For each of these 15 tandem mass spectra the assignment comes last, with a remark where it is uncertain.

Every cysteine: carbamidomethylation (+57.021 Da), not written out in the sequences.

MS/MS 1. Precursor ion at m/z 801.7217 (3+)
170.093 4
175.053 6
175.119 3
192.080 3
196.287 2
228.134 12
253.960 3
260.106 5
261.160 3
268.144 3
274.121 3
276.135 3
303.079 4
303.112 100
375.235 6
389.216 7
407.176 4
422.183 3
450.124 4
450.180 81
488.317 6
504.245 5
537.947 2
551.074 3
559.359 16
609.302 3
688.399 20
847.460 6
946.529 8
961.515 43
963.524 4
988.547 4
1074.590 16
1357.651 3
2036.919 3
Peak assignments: nothing assigned
Possible identities: not identified

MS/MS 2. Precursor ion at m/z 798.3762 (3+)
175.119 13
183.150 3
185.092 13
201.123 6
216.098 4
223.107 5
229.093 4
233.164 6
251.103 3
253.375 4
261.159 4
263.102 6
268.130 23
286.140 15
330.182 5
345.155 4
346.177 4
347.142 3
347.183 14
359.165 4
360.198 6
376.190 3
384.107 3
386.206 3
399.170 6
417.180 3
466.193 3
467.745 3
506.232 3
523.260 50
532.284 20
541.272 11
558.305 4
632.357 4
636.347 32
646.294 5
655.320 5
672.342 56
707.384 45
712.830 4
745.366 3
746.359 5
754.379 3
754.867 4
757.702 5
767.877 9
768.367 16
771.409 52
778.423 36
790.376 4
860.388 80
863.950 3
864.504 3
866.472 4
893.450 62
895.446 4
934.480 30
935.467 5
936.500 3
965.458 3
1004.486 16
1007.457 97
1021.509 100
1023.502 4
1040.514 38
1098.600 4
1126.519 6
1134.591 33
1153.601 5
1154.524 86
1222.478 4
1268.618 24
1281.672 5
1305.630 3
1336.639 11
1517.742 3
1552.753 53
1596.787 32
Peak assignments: nothing assigned
Possible identities: not identified

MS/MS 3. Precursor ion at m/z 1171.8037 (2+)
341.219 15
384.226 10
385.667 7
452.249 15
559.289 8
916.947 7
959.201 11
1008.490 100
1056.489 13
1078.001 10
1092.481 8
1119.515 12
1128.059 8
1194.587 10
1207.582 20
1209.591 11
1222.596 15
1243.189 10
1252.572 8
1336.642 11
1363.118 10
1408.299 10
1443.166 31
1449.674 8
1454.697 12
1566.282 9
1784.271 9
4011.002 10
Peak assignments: nothing assigned
Possible identities: no reliable match

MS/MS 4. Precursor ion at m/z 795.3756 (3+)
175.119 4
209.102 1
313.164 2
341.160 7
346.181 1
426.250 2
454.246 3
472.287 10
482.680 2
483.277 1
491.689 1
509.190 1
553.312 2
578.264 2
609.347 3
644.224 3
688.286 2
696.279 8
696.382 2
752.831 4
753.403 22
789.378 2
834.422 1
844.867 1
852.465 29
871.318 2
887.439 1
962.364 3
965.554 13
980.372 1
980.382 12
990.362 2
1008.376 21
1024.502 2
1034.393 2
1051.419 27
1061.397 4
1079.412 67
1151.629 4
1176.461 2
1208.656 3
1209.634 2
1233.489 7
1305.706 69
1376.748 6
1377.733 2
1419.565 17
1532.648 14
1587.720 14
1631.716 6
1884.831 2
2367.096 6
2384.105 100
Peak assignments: nothing assigned
Possible identities: unidentified

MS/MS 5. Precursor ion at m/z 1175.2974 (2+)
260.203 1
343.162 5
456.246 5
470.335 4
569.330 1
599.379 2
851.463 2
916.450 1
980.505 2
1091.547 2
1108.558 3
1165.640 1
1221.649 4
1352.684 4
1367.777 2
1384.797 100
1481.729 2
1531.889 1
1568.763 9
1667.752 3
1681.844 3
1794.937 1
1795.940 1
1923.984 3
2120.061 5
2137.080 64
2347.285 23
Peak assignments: nothing assigned
Possible identities: unknown

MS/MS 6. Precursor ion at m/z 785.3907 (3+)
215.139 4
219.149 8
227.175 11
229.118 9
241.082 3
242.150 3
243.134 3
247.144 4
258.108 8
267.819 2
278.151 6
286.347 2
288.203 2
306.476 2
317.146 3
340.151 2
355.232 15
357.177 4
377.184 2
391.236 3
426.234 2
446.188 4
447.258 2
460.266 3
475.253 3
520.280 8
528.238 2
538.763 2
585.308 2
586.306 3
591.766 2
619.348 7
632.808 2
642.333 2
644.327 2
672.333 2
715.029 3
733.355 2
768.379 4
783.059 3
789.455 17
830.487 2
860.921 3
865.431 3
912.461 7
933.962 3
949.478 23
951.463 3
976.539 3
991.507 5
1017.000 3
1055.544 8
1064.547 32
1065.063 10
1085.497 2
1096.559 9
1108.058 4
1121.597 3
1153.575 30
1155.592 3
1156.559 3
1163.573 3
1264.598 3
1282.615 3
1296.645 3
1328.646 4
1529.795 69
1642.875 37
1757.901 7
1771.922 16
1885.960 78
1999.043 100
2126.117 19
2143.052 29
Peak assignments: nothing assigned
Possible identities: no reliable match

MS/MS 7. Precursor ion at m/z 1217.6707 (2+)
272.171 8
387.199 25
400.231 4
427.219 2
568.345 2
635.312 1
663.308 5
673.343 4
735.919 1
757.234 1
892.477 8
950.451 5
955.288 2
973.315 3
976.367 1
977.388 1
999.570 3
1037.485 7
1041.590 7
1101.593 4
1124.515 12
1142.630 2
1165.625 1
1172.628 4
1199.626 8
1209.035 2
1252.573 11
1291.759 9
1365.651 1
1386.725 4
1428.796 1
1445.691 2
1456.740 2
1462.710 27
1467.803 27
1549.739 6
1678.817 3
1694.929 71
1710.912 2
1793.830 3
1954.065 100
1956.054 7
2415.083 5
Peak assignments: nothing assigned
Possible identities: unassigned

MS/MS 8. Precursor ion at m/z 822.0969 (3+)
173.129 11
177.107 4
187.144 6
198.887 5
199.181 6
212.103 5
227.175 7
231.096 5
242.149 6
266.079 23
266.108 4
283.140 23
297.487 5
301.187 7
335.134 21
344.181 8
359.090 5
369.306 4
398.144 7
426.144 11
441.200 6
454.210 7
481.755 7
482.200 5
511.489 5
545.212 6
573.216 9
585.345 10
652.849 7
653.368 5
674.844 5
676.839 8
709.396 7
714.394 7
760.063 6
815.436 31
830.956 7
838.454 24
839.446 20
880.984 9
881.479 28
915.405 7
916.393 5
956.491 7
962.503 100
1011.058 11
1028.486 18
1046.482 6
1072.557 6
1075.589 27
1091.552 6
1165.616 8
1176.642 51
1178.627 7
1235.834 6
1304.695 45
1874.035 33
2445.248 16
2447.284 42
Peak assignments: nothing assigned
Possible identities: no confident match

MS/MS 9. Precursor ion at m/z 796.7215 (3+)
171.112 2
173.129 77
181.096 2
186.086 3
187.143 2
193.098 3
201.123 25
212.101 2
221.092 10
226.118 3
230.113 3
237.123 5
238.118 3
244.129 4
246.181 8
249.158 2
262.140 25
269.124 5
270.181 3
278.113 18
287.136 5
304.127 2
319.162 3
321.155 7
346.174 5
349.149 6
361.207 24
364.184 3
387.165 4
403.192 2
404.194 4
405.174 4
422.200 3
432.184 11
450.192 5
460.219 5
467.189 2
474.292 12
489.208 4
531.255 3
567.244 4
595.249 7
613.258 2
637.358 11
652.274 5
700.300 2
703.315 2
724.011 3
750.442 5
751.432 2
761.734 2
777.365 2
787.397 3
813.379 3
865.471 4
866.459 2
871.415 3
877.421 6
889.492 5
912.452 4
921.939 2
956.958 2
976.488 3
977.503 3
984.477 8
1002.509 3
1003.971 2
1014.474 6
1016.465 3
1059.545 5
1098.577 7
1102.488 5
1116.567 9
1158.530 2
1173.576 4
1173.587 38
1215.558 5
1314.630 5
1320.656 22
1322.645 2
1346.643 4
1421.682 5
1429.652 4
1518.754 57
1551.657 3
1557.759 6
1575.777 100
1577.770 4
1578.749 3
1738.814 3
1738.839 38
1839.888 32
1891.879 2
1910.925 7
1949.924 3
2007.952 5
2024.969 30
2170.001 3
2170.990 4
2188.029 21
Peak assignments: nothing assigned
Possible identities: no confident match

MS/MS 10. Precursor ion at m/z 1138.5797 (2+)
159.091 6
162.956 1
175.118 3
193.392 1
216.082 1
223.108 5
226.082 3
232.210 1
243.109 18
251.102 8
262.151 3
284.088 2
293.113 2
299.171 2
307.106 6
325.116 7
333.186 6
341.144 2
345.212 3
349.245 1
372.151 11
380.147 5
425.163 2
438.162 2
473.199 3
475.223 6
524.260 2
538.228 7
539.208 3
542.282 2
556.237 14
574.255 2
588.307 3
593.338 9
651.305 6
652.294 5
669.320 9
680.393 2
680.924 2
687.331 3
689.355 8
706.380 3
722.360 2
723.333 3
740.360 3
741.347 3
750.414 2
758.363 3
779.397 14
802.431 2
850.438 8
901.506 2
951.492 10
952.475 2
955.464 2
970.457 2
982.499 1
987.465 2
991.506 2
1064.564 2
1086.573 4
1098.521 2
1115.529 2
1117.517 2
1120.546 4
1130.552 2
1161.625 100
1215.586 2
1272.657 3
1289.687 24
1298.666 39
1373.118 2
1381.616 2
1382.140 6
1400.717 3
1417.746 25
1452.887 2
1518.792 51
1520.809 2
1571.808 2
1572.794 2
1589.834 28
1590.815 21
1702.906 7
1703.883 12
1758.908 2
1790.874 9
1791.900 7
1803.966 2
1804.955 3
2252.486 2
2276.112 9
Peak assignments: nothing assigned
Possible identities: no reliable match

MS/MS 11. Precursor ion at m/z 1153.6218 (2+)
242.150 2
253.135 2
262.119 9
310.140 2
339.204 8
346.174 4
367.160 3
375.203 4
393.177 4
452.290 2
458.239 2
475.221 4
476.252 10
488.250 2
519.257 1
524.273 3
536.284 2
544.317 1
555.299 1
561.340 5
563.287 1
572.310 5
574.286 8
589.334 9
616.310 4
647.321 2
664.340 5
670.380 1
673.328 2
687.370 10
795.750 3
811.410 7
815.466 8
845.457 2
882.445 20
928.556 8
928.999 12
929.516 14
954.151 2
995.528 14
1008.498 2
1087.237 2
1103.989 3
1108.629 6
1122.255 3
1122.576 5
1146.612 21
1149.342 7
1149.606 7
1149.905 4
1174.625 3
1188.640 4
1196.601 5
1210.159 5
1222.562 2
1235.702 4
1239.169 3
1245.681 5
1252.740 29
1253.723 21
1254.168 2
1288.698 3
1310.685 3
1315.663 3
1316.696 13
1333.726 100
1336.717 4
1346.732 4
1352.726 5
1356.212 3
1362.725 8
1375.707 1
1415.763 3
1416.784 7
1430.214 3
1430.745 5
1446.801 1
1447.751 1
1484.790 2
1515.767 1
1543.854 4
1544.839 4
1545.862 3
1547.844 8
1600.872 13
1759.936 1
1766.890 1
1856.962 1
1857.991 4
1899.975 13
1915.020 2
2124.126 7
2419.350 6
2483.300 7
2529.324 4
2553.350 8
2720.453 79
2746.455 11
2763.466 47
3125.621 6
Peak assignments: nothing assigned
Possible identities: no confident match

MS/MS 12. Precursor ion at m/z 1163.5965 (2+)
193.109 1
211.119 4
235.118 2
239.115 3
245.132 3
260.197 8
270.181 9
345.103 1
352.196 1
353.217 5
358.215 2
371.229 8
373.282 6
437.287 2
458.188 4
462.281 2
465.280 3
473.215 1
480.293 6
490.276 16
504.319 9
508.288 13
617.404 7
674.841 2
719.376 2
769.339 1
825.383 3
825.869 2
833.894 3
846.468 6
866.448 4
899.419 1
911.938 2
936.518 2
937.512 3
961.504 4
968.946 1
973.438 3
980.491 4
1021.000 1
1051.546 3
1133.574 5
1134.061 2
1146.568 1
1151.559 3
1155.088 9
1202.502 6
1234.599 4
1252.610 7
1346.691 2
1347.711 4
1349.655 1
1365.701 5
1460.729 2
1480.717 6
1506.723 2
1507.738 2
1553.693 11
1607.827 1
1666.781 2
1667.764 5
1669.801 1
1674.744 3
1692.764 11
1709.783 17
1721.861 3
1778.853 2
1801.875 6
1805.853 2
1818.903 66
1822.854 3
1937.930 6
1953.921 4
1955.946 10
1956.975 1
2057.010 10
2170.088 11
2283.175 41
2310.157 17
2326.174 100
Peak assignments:
ion	m/z
y2	260.197
y3	373.282
y4	504.319
y5	617.404
b15	1709.783
b16	1822.854
b16^2	911.938
b17	1953.921
b15-NH3	1692.764
b16-NH3	1805.853
b17-NH3^2	968.946
precursor-NH3^2	1155.088
precursor	2326.174
Possible identities:
1. ADARRVGACHDSHYLLMILK (prob. 0.60)

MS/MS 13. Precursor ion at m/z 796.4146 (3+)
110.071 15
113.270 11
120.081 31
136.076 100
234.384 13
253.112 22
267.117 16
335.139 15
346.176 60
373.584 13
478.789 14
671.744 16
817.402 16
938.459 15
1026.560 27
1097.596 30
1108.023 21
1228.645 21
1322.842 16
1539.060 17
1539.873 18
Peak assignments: nothing assigned
Possible identities: no peptide assigned

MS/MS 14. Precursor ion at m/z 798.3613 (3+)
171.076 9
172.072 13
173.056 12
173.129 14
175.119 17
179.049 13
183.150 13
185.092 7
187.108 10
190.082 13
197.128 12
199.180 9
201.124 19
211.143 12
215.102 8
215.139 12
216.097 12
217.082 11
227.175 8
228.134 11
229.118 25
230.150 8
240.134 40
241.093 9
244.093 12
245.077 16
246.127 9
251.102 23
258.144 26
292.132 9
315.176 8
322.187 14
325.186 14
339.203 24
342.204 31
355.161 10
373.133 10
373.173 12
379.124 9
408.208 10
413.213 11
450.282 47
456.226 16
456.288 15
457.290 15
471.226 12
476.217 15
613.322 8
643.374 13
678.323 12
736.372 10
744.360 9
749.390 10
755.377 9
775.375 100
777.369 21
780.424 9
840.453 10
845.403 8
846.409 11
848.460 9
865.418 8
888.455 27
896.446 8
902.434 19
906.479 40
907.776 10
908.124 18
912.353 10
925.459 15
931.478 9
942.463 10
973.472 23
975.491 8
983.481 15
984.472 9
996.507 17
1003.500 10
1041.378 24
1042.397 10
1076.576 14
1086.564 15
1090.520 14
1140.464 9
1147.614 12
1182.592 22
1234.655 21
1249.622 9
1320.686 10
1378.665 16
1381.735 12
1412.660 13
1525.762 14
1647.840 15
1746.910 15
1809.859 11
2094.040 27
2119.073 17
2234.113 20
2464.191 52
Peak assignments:
ion	m/z
y1	175.119
y2	322.187
y7	912.353
y9	1140.464
a2	215.139
Possible identities:
1. ELYTLLNENYVEDDDNMFR (prob. 0.75)

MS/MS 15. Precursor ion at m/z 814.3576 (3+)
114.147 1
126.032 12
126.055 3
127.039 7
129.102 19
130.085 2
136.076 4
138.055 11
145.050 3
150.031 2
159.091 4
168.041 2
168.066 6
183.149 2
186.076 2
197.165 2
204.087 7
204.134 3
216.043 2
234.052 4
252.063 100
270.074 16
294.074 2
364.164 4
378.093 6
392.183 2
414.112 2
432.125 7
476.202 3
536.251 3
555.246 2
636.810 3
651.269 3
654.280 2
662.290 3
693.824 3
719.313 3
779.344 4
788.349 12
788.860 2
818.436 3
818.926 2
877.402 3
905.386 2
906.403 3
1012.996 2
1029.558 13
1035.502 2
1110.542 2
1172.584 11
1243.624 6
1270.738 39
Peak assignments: nothing assigned
Possible identities: unidentified

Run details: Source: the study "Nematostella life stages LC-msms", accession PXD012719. The sample was obtained from Nematostella vectensis. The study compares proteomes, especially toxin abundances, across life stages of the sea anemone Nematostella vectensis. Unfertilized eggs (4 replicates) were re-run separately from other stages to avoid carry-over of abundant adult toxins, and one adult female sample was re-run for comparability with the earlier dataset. Cleavage enzyme: trypsin. MS instrument: Q Exactive. Fragment peaks have been charge-reduced to 1+ wherever their charge could be determined.